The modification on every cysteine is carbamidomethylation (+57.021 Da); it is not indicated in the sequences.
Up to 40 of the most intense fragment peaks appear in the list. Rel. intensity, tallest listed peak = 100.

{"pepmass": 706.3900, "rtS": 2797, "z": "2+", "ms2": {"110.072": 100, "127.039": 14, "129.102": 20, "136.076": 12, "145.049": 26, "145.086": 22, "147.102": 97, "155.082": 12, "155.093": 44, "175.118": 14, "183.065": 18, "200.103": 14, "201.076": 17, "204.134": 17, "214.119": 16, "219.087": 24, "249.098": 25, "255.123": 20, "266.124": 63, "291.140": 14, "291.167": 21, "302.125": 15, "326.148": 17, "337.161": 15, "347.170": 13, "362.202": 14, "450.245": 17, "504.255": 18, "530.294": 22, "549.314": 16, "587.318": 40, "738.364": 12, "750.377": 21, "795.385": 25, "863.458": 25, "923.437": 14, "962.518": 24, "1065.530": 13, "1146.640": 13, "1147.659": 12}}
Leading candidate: HQALVLYGPAASGK (0.99)
Modifications: none
Molecular formula: C64H102N18O18
Monoisotopic mass: 1410.7619 Da
Mass error: +2.5 ppm
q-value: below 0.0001
Protein match: Nephrocystin 3-like N-terminal domain-containing protein (CHLRE_13g563700v5, A0A2K3CZ61)
Location: 454-467
Organism: Chlamydomonas reinhardtii
Precursor neutral mass: 1410.765 Da
Residues the ladder does not order: H1-Q2, P9-A10, G13-K14
Identified fragments: [(110.072, "H immonium"), (129.102, "y1-H2O"), (136.076, "Y immonium"), (155.082, "GP internal"), (200.103, "QA internal"), (204.134, "y2"), (249.098, "b2-NH3"), (266.124, "b2"), (291.167, "y3"), (337.161, "b3"), (362.202, "y4"), (450.245, "b4"), (530.294, "y6"), (549.314, "b5"), (587.318, "y7"), (750.377, "y8"), (863.458, "y9"), (962.518, "y10"), (1146.640, "y12")]

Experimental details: Species of origin: Chlamydomonas reinhardtii. The study asks how different transition zone proteins control the protein composition of cilia in Chlamydomonas reinhardtii. Cilia were isolated from wild type and three transition zone mutants (tctn1, cep290, nphp4) and profiled by label-free proteomics. The sample: strain: 21gr (CC-1690, mt+); genotype: wild type; material: cilia. For digestion, trypsin was used. The instrument in this experiment was Q Exactive HF; ions were fragmented by HCD.